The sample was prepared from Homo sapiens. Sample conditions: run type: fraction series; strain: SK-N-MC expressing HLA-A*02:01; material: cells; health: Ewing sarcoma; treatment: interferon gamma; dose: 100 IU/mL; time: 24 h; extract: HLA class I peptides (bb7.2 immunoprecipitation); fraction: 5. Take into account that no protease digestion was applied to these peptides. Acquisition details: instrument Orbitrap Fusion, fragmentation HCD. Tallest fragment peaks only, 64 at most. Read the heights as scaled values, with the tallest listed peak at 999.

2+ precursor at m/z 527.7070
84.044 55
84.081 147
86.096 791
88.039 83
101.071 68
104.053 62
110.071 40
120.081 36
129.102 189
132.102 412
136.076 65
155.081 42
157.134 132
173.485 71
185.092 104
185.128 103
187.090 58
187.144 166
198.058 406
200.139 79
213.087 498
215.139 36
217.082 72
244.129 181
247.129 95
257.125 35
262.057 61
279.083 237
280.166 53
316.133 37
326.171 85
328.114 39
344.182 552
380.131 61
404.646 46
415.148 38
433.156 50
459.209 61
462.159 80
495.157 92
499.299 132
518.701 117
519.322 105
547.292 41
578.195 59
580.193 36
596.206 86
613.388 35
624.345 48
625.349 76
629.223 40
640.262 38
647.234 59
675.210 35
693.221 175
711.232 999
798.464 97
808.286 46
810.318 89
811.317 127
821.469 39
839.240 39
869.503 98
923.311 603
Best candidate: MM(+15.99)TDTDPDL
Est. probability: 0.50
Close rivals: M(+15.99)MTDTDPDL (0.50)
From protein: Schlafen family member 11 (SLFN11, Q7Z7L1)
Annotated peaks for the leading candidate:
- b6, 711.232
- imm L/I, 86.096
- b8, 923.311
- y3, 344.182
- int(DP), 213.087
- y1, 132.102
- b2, 279.083
- b6-H2O, 693.221
- precursor-H2O++, 518.701
- int(DP-CO), 185.092
- y2, 247.129
- b4, 495.157
- b5, 596.206
- y3-H2O, 326.171
- imm D, 88.039
- int(TD), 217.082
- imm M, 104.053
- b3, 380.131
- y4, 459.209
- b5-H2O, 578.195
- b6-CH4SO, 647.234
- int(TDTD), 433.156
- b7, 808.286
- int(DPD), 328.114
- b3-CH4SO, 316.133